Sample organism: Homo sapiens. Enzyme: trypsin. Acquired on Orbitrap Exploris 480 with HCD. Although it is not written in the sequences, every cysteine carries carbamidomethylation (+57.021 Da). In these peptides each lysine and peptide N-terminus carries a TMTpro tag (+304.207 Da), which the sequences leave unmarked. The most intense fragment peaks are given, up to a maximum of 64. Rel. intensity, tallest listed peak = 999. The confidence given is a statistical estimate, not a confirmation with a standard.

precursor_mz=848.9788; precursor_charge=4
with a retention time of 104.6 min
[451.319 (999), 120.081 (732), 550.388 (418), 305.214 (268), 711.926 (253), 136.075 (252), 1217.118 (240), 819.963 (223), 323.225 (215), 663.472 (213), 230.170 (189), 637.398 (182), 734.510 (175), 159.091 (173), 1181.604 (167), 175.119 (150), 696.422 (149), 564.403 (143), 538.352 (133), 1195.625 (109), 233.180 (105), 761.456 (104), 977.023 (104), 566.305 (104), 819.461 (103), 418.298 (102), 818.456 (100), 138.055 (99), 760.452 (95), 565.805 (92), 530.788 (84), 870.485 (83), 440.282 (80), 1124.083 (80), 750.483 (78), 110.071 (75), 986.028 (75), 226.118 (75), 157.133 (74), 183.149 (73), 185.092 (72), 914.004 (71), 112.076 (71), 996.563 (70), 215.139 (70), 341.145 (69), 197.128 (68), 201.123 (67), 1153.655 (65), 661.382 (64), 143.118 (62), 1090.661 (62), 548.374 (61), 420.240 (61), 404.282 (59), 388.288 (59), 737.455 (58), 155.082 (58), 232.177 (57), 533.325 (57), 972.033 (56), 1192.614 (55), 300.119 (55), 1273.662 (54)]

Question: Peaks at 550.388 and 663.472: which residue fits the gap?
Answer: The separation is 113.084, consistent with leucine or isoleucine (L/I) at residue mass 113.084.

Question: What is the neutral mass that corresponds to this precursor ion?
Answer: Applying (m/z − 1.00728) × 4 yields 3391.886 Da.

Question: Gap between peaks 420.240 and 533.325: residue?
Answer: The residue matching the gap of 113.085 is leucine or isoleucine (L/I), residue mass 113.084.

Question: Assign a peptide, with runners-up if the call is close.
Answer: DIEQSIKSETSGSFEDALLAIVK
Chance of being right: 0.98

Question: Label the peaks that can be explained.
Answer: y1 = 451.319 | y2 = 550.388 | y3 = 663.472 | y4 = 734.510 | b1 = 420.240 | b2 = 533.325 | b7 2+ = 711.926 | b9 2+ = 819.963 | b10 2+ = 870.485 | b11 2+ = 914.004 | b13 2+ = 986.028 | b15 2+ = 1124.083 | b16 2+ = 1181.604 | b17 2+ = 1217.118 | b18 2+ = 1273.662 | b13-H2O 2+ = 977.023 | int SI = 201.123 | Imm-F = 120.081 | whole tag = 305.214

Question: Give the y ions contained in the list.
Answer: y1, y2, y3 and y4.

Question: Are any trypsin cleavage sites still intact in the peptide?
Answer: 1; cleavage was missed after K7.

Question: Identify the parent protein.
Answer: Annexin A4 (ANXA4, P09525), residues 219 to 241.